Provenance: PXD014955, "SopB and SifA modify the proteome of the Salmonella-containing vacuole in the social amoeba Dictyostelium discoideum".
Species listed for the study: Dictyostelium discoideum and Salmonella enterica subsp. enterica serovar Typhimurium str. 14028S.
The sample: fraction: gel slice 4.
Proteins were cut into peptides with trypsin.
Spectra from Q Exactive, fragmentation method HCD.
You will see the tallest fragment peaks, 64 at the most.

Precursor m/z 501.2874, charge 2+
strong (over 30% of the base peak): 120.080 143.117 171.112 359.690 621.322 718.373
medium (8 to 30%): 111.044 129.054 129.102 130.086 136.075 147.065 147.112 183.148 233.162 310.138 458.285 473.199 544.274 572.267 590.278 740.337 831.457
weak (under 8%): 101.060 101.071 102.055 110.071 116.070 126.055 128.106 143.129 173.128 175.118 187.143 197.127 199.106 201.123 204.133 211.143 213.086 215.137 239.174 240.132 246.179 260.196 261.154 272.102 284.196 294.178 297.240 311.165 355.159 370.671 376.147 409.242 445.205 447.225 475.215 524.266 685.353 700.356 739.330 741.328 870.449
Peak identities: 147.112 = y(1) +K, 246.179 = y(2) +V, 409.242 = y(3) +Y, 524.266 = y(4) +D, 621.322 = y(5) +P, 311.165 = y(5)^2, 718.373 = y(6) +P, 359.690 = y(6)^2, 831.457 = y(7) +L, 171.112 = b(2) +GI, 284.196 = b(3) +L, 129.102 = y(1)-H2O, 130.086 = y(1)-NH3, 700.356 = y(6)-H2O, 143.117 = a(2), 183.148 = LP-CO internal, 211.143 = LP internal, 213.086 = PD internal, 310.138 = PPD internal, 376.147 = PDY internal, 473.199 = PPDY internal, 475.215 = PDYV internal, 572.267 = PPDYV internal, 136.075 = imm Y
Likeliest peptide: GILPPDYVK
Match confidence: very high
Formula: C48H76N10O13; Monoisotopic mass: 1000.5593 Da; Precursor error: +0.9 ppm; Share of listed intensity explained: 64%